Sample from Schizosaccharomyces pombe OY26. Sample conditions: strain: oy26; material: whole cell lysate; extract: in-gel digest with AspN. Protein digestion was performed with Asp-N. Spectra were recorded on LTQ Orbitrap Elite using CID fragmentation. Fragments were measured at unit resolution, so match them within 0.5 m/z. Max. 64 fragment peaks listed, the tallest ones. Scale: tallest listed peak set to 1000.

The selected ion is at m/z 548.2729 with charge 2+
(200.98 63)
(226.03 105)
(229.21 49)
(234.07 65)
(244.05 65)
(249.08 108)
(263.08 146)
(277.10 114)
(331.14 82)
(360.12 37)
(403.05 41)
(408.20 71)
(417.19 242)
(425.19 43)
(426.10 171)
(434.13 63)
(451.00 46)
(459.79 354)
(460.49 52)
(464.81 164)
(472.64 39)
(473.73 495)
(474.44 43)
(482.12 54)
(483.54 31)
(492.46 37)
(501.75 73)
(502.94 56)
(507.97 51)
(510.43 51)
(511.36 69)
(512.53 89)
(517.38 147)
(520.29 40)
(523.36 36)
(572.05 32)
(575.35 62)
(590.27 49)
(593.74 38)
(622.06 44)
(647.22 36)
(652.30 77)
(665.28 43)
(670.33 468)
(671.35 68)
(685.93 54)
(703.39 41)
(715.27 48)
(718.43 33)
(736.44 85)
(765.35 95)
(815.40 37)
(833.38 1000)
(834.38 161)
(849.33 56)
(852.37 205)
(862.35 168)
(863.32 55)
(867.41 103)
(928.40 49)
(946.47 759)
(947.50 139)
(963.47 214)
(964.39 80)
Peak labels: 263.08: y2; 426.10: y3; 765.35: y6; 852.37: y7; 244.05: b2; 331.14: b3; 670.33: b6; 833.38: b7; 417.19: b7²⁺; 946.47: b8; 473.73: b8²⁺; 408.20: y3-H2O; 963.47: y8-NH3; 226.03: b2-H2O; 652.30: b6-H2O; 815.40: b7-H2O; 928.40: b8-H2O; 671.35: b6 13C; 947.50: b8 13C; 964.39: y8-NH3 13C
Call: DKSPLEYIM - 99%
Modified residues: none
Mass error: -0.5 ppm
Matched intensity: 59%
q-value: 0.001
From protein: Uncharacterized ABC transporter ATP-binding protein C16H5.08c (SPBC16H5.08c, O42943)
Order taken from the database: D1-K2, P4-E6